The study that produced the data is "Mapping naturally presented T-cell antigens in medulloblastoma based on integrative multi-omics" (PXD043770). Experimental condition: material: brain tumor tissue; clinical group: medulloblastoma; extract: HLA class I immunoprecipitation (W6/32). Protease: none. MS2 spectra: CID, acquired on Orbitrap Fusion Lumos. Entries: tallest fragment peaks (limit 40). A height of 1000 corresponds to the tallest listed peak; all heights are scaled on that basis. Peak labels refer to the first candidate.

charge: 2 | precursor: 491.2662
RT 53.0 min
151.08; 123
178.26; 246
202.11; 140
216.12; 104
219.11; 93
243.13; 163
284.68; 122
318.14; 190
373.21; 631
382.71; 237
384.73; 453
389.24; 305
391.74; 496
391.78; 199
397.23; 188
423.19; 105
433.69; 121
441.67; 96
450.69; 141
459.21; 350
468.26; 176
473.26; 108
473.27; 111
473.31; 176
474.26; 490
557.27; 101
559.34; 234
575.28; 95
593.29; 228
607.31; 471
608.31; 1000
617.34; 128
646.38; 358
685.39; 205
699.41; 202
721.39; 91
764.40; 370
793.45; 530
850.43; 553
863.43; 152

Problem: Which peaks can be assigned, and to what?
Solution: 243.13: y2-H2O+, 318.14: b3-H2O+, 389.24: y3+, 397.23: y7++, 423.19: b4+, 559.34: y5+, 575.28: b6-H2O+, 593.29: b6+, 646.38: y6+, 721.39: b7+, 793.45: y7+, 850.43: b8+

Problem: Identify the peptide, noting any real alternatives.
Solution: STFSGIKEL (99%)

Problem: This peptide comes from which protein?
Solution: Cohesin subunit SA-2 (STAG2, Q8N3U4), residues 943 to 951.